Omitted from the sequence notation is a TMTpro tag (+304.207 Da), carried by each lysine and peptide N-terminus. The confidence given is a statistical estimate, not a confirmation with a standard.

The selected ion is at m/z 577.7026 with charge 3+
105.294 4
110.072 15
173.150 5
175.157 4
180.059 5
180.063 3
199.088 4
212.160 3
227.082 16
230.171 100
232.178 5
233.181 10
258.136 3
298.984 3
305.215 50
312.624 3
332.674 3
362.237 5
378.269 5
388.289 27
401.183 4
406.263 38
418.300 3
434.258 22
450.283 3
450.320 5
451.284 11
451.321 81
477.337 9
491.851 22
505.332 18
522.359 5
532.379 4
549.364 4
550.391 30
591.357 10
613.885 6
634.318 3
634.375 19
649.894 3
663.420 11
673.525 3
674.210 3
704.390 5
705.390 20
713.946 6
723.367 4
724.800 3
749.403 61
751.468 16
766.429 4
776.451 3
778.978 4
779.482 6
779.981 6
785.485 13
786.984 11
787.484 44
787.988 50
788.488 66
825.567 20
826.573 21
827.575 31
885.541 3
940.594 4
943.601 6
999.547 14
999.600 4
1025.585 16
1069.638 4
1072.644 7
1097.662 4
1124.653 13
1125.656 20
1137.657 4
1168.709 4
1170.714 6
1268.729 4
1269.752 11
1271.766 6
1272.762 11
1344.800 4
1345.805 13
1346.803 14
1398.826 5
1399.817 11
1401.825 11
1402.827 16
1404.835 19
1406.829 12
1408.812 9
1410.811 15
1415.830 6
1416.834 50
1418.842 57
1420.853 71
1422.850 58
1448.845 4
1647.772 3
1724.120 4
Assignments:
ion	m/z
y(1) +K	451.32
y(2) +V	550.39
y(3)²⁺ +K	491.85
y(4)²⁺ +D	549.36
y(5)²⁺ +E	613.89
y(6)²⁺ +V	663.42
b(1) +T	406.26
b(2) +V	505.33
b(3) +E	634.38
b(4) +D	749.40
b(5)²⁺ +K	591.36
y(2)-H2O	532.38
a(1)	378.27
a(2)	477.34
int VEDK	776.45
cleaved tag	305.22
Candidates, best first: {"TVEDKVK": "99%"}
Mods: only the fixed ones; Elemental formula: C59[13C]21H138N12[15N]6O22; Calculated monoisotopic mass: 1730.0760 Da; Precursor error: +5.8 ppm; Bond coverage: 6 of 6; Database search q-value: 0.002; From protein: Calpastatin (Cast, P51125); Position in protein: 531-537; Protein's organism: Mus musculus; Stretches of unproven order: none

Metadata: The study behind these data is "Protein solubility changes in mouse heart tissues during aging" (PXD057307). This one is from Mus musculus. The enzyme used for digestion was trypsin. Spectra were acquired by HCD fragmentation; the instrument was Q Exactive HF.